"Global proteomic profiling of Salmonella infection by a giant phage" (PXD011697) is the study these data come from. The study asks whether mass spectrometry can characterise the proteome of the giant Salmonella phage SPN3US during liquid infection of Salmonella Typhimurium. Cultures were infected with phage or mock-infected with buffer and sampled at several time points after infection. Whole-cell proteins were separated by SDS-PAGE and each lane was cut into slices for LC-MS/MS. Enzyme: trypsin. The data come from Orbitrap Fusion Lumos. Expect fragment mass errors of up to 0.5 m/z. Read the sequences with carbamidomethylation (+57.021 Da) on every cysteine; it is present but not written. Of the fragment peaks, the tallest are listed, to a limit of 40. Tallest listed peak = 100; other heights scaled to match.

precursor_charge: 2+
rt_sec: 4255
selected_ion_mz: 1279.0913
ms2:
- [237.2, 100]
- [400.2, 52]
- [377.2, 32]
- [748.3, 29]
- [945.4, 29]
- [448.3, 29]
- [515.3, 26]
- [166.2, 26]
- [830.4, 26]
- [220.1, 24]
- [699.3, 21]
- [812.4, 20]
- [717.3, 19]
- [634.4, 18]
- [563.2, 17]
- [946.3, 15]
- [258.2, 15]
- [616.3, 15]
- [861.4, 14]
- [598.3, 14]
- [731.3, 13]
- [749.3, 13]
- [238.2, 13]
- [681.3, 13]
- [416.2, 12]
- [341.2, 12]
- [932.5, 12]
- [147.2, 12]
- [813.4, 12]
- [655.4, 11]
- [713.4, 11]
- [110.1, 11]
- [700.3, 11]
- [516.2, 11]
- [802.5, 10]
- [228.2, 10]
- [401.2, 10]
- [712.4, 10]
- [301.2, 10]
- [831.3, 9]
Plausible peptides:
* VHYDTTLNGGFATTM(+15.99)ALNADATEK (very strong)
Modifications: oxidation on M15 | Elemental formula: C109H169N29O40S | Calculated monoisotopic mass: 2556.1802 Da | Error: -4.8 ppm | Cleavages seen: 14 of 23 | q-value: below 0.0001 | Neutral mass: 2556.168 Da | Residues whose order the peaks leave open: V1-H2, N8-M15, T22-E23
Peak labels: 147.2 (y1) | 377.2 (y3) | 448.3 (y4) | 563.2 (y5) | 634.4 (y6) | 748.3 (y7) | 861.4 (y8) | 932.5 (y9) | 237.2 (b2) | 400.2 (b3) | 515.3 (b4) | 616.3 (b5) | 717.3 (b6) | 830.4 (b7) | 258.2 (y2-H2O) | 598.3 (b5-H2O) | 699.3 (b6-H2O) | 812.4 (b7-H2O) | 802.5 (a7) | 110.1 (H immonium) | 401.2 (b3 isotope) | 516.2 (b4 isotope) | 700.3 (b6-H2O isotope) | 749.3 (y7 isotope) | 813.4 (b7-H2O isotope) | 831.3 (b7 isotope)